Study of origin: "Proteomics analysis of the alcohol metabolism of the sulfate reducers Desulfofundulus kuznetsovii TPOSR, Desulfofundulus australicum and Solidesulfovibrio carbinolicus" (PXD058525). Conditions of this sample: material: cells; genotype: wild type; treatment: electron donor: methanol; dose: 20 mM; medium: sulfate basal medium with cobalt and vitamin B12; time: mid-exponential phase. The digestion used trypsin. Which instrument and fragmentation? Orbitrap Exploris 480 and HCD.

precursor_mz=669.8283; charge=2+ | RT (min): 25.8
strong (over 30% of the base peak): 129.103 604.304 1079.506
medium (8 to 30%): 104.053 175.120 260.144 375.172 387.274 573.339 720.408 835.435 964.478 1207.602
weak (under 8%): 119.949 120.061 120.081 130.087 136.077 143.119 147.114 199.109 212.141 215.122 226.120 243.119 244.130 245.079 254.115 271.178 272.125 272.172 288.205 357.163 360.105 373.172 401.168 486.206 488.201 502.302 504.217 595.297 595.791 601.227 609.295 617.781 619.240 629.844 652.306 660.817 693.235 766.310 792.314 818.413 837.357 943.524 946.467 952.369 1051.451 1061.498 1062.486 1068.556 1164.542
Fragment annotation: y1 +R 175.120, y2 +I 288.205, y3 +V 387.274, y4 +D 502.302, y5 +A 573.339, y6 +F 720.408, y7 +D 835.435, y8 +E 964.478, y9 +D 1079.506, y10 +K 1207.602, y10(2+) 604.304, b2 +MK 260.144, b3 +D 375.172, b4 +E 504.217, b5 +D 619.240, b6 +F 766.310, b7 +A 837.357, b8 +D 952.369, b9 +V 1051.451, y2-NH3 271.178, y7-NH3 818.413, y8-H2O 946.467, y9-H2O 1061.498, y9-NH3 1062.486, y10-H2O(2+) 595.297, y10-NH3(2+) 595.791, b2-NH3 243.119, b3-H2O 357.163, b4-H2O 486.206, b5-H2O 601.227, parent-H2O(2+) 660.817, KD internal 244.130, DE internal 245.079, DED internal 360.105, KDE internal 373.172, KDED internal 488.201, Imm-M 104.053, Imm-F 120.081
Leading candidate: MKDEDFADVIR
Match confidence: near certain, 99%
Calculated mass: 1337.6286 Da | Explained intensity: 71% | Backbone bonds with an ion: 10 of 10 | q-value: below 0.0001 | Precursor neutral mass: 1337.642 Da | Order taken from the database: none